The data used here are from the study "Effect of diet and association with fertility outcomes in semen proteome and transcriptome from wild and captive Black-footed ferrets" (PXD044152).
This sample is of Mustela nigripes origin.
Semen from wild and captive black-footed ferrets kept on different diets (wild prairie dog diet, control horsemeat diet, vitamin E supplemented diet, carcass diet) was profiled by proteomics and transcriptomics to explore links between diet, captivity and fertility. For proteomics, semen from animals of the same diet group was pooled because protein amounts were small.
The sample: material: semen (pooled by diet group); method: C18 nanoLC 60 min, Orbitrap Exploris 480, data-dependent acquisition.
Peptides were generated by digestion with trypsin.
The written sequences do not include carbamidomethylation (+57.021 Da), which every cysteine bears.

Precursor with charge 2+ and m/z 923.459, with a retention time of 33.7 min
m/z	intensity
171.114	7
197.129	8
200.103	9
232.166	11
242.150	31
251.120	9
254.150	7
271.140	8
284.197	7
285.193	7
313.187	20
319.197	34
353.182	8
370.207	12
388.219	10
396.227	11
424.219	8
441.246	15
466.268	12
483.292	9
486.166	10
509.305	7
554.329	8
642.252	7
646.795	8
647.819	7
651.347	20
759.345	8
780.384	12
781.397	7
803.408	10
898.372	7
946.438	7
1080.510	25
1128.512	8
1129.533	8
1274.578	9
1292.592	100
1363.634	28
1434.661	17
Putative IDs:
1. GIIQAAPDGGWEGQATFK, confident, 99%
Calculated mass: 1844.9057 Da; Intensity explained: 61%; Bond coverage: 9 of 17; Observed mass: 1844.903 Da
Peak assignments: 171.114 (b_2), 200.103 (internal-QA), 242.150 (internal-IQ), 271.140 (internal-QAA), 284.197 (b_3), 313.187 (internal-IQA), 466.268 (y_4), 483.292 (b_5), 554.329 (b_6), 642.252 (internal-PDGGWE), 646.795 (y_12 2+), 651.347 (y_6), 780.384 (y_7), 1080.510 (y_10), 1274.578 (y_12-H2O), 1292.592 (y_12), 1363.634 (y_13), 1434.661 (y_14)